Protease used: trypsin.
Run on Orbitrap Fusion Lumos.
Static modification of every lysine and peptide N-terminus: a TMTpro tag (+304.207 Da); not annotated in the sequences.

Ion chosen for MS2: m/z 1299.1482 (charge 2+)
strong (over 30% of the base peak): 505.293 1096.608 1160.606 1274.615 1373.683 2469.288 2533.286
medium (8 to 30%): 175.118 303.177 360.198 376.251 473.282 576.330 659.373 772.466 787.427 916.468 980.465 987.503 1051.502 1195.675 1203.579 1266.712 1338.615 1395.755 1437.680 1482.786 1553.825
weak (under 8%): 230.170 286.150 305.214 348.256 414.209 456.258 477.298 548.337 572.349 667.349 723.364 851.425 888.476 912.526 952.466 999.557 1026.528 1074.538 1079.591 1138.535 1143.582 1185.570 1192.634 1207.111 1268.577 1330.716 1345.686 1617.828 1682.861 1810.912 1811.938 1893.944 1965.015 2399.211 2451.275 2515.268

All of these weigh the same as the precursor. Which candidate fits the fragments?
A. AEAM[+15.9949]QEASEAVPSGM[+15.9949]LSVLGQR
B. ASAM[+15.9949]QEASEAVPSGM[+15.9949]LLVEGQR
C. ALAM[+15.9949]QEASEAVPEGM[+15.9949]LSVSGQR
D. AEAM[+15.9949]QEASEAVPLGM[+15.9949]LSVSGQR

Choice A (AEAM[+15.9949]QEASEAVPSGM[+15.9949]LSVLGQR). Compare the matched b and y ions: 19 for A, 4 for B, 4 for C and 16 for D.

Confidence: confident, 99%
Annotation: 1096.608 [y11-CH4SO]; 1160.606 [y11]; 505.293 [b2]; 1373.683 [b11-CH4SO]; 1274.615 [b10-CH4SO]; 376.251 [b1]; 576.330 [b3]; 1266.712 [y13-CH4SO]; 916.468 [b6-CH4SO]; 1195.675 [y12-CH4SO]; 1203.579 [b9-CH4SO]; 1553.825 [y16-CH4SO]; 1437.680 [b11]; 1482.786 [y15-CH4SO]; 1338.615 [b10]; 987.503 [b7-CH4SO]; 175.118 [y1]; 1051.502 [b7]; 473.282 [y4]; 303.177 [y2]; 360.198 [y3]; 1395.755 [y14-CH4SO]; 787.427 [b5-CH4SO]; 772.466 [y7]; 980.465 [b6]; 305.214 [cleaved tag]; 477.298 [a2]; 1682.861 [y17-CH4SO]; 723.364 [b4]; 1074.538 [b8-CH4SO]; 912.526 [y9-CH4SO]; 348.256 [a1]; 851.425 [b5]; 1330.716 [y13]; 572.349 [y5]; 999.557 [y10-CH4SO]; 1138.535 [b8]; 952.466 [a6]; 1143.582 [y11-NH3]; 286.150 [y2-NH3]; 1617.828 [y16]; 548.337 [a3]; 456.258 [y4-NH3]